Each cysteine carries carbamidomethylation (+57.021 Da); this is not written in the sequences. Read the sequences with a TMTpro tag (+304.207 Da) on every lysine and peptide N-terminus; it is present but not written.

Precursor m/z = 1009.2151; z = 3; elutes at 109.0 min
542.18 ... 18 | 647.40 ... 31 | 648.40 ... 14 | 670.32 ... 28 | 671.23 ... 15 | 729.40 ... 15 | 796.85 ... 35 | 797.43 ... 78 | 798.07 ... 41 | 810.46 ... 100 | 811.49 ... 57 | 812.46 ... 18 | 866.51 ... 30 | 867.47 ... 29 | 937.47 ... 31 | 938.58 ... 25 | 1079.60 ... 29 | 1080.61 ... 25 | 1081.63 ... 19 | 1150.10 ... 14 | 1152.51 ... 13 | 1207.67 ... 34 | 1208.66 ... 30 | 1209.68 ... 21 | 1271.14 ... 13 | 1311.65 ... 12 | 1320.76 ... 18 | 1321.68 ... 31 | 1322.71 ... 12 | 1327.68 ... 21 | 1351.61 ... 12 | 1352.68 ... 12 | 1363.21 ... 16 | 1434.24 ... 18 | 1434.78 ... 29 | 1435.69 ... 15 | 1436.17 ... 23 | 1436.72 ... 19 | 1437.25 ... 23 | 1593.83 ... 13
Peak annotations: y7 729.40 | y8 866.51 | y9 937.47 | y11 1079.60 | y12 1207.67 | y13 1320.76 | b4 647.40 | b5 810.46 | b10 1351.61 | b4 isotope 648.40 | b5 isotope 811.49 | y12 isotope 1208.66 | b10 isotope 1352.68
Suggested sequence: TAGLYPEDAEQLLLQAAAHLELAGAR
Estimated confidence: probable, 90%
Close rivals: none
Mods: only the fixed ones
Elemental formula: C128[13C]7H218N34[15N]2O42
Calculated monoisotopic mass: 3024.6205 Da
Precursor error: +1.0 ppm
Cleavages seen: 9 of 25
Observed mass: 3024.623 Da
Order not shown by the fragments: T1-L4, P6-E10, Q11-L13, L20-R26

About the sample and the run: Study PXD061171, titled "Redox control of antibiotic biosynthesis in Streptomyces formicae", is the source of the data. The biological source of the sample is Streptomyces formicae. Experimental condition: material: whole-cell biomass; medium: SFM agar; time: 5 days growth. enzyme=trypsin. The mass spectrometer used was Orbitrap Eclipse, with CID as the fragmentation method. Expect fragment mass errors of up to 0.5 m/z.